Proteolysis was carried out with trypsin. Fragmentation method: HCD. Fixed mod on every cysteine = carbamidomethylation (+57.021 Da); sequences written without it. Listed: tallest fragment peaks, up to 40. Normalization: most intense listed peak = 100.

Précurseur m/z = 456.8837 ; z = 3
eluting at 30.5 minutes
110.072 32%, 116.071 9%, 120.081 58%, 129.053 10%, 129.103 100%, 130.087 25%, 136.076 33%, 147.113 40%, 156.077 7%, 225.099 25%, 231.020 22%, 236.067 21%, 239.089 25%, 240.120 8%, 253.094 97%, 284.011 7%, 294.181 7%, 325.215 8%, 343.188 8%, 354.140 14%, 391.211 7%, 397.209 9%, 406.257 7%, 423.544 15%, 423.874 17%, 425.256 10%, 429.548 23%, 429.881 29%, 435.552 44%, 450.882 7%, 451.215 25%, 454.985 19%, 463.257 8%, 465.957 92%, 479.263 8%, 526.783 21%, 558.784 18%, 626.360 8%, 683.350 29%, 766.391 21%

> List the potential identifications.
DHTGKM(+15.99)GFNAFK (prob. 99%)

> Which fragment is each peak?
110.072  immonium H
120.081  immonium F
129.103  y(1)-H2O
130.087  y(1)-NH3
147.113  y(1)
225.099  a(2)
253.094  b(2)
294.181  y(2)
354.140  b(3)
435.552  prec-CH4SO^3
450.882  prec-H2O^3
451.215  prec-NH3^3
479.263  y(4)
526.783  y(10)-CH4SO^2
558.784  y(10)^2
683.350  y(6)
766.391  y(7)-CH4SO

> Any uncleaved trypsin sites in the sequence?
1, after K5.

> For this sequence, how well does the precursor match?
Against the calculated m/z of 456.8837, the error is 0.0 ppm.

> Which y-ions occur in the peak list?
y1, y2, y4, y6 and y10.